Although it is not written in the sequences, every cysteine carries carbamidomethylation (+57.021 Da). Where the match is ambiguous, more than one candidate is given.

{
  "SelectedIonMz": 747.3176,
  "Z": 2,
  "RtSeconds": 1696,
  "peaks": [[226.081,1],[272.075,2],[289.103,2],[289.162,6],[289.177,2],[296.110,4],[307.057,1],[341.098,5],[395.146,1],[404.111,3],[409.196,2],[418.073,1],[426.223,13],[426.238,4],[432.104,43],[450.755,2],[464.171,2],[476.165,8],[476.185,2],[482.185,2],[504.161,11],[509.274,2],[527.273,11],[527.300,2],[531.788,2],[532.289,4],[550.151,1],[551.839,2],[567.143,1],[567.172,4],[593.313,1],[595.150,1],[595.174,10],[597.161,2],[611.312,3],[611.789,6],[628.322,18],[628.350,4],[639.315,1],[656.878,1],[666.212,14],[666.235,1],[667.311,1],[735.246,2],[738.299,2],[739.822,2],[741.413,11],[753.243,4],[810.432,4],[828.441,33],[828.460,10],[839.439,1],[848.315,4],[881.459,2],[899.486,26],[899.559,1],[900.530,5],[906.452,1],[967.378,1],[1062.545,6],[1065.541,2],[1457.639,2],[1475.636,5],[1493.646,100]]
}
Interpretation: CQ(-nh3)CYASLTTHGGR
Confidence in the match: 90%
Molecular formula: C60H92N20O21S2 | Calculated mass: 1492.6187 Da | Mass error: +1.3 ppm | Cleavages seen: 10 of 12 | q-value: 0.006 | Observed mass: 1492.621 Da | Order not fixed by the main ion series: G11-R13
Peak assignments: 272.08 = b2, 289.16 = y3, 395.15 = int CYA, 404.11 = a3, 409.20 = y4-NH3, 426.22 = y4, 432.10 = b3, 509.27 = y5-H2O, 527.27 = y5, 567.17 = a4, 595.17 = b4, 611.79 = y11++, 628.32 = y6, 666.21 = b5, 667.31 = y12++, 735.25 = b6-H2O, 741.41 = y7, 753.24 = b6, 810.43 = y8-H2O, 828.44 = y8, 848.32 = b7-H2O, 881.46 = y9-H2O, 899.49 = y9, 967.38 = b8, 1062.55 = y10, 1493.65 = precursor

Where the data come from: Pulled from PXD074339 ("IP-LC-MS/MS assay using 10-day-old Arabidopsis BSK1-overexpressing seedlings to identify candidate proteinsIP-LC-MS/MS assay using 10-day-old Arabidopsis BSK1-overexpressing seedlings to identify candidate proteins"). The sample derives from Arabidopsis thaliana. Seedling proteins extracted in sucrose/Tris buffer, anti-GFP magnetic bead immunoprecipitation, DTT reduction, iodoacetamide alkylation, trypsin digestion; Easy-nLC 1200 coupled to timsTOF Pro LC-MS/MS. Recorded for this sample: material: seedlings; time: 10 days; extract: anti-GFP immunoprecipitation. The enzyme used for digestion was trypsin. Data were collected with CID fragmentation on timsTOF Pro.